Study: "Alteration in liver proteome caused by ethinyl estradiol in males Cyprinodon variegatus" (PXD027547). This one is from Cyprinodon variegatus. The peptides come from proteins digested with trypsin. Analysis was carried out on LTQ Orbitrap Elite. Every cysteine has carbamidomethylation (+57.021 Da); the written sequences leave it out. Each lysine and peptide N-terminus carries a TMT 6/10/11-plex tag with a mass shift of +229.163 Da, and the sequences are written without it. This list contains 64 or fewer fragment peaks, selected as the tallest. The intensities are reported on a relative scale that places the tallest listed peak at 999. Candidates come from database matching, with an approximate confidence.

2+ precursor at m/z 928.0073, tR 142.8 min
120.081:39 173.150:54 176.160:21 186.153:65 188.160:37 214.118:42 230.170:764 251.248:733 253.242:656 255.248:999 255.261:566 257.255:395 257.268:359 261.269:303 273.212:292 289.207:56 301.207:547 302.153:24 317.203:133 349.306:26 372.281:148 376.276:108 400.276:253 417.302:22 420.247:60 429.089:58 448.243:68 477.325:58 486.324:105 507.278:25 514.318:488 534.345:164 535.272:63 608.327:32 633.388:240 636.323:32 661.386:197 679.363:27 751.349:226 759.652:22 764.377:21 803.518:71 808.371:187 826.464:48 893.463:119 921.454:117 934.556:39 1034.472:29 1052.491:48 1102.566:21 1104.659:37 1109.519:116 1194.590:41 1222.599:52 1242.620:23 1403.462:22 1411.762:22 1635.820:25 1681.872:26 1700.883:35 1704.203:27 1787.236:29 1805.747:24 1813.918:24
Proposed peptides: {"SMSTDGLMGLVGTK": 0.99}
Theoretical neutral mass: 1853.9997 Da | Precursor error: +0.2 ppm | Bond coverage: 13 of 13 | Protein: Citrate synthase (A0A3Q2GG68) | Location: 454-467 | Taxon: Cyprinodon variegatus | Neutral mass: 1854.000 Da | Residues whose order the peaks leave open: none
Peak annotations:
tag ion	230.17
a(1)	289.21
b(1)	317.20
y(1)	376.28
a(2)	420.25
b(2)	448.24
y(2)	477.33
a(3)	507.28
y(3)	534.35
b(3)	535.27
a(4)	608.33
b(4)	636.32
b(5)	751.35
y(6)	803.52
b(6)	808.37
a(7)	893.46
b(7)	921.45
y(7)	934.56
b(8)	1052.49
y(9)	1104.66
b(9)	1109.52
b(10)	1222.60